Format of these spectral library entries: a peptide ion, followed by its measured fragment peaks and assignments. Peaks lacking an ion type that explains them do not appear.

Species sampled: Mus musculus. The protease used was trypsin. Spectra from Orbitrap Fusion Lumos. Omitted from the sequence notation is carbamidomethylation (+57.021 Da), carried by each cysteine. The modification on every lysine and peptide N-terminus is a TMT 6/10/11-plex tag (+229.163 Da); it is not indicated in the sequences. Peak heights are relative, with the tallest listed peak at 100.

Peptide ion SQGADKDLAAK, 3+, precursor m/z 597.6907
m/z=230.1699, i=100, id=whole tag
m/z=289.2071, i=7, id=a1
m/z=317.2018, i=17, id=b1
m/z=376.2754, i=25, id=y1
m/z=417.2653, i=6, id=a2
m/z=445.2602, i=11, id=b2
m/z=447.3125, i=28, id=y2
m/z=473.2916, i=6, id=internal DK
m/z=502.2816, i=6, id=b3
m/z=518.3491, i=23, id=y3
m/z=523.3056, i=6, id=b6^2+
m/z=573.3188, i=8, id=b4
m/z=609.8759, i=5, id=y7^2+
m/z=631.4332, i=47, id=y4
m/z=645.3929, i=3, id=y8^2+
m/z=688.3457, i=49, id=b5
m/z=728.4489, i=3, id=y5-H2O
m/z=746.4602, i=13, id=y5
m/z=1103.7172, i=56, id=y6
m/z=1160.6300, i=72, id=b7
m/z=1273.7142, i=17, id=b8
m/z=1344.7501, i=22, id=b9
m/z=1346.8031, i=19, id=y9
m/z=1415.7863, i=17, id=b10
m/z=1474.8611, i=7, id=y10
Chance of being right: 99%

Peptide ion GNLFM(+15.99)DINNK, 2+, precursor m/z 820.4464
m/z=230.1696, i=62, id=whole tag
m/z=287.1905, i=9, id=b1
m/z=373.2390, i=7, id=a2
m/z=376.2751, i=20, id=y1
m/z=401.2338, i=18, id=b2
m/z=486.3232, i=20, id=a3
m/z=490.3182, i=9, id=y2
m/z=514.3175, i=22, id=b3
m/z=604.3618, i=11, id=y3
m/z=633.3913, i=37, id=a4
m/z=661.3867, i=11, id=b4
m/z=717.4438, i=15, id=y4
m/z=788.4478, i=100, id=p-CH4SO^2+
m/z=832.4711, i=10, id=y5
m/z=859.4503, i=26, id=b6-CH4SO
m/z=915.5078, i=7, id=y6-CH4SO
m/z=923.4467, i=6, id=b6
m/z=1062.5730, i=6, id=y7-CH4SO
m/z=1086.5781, i=6, id=b8-CH4SO
m/z=1200.6202, i=4, id=b9-CH4SO
Chance of being right: 99%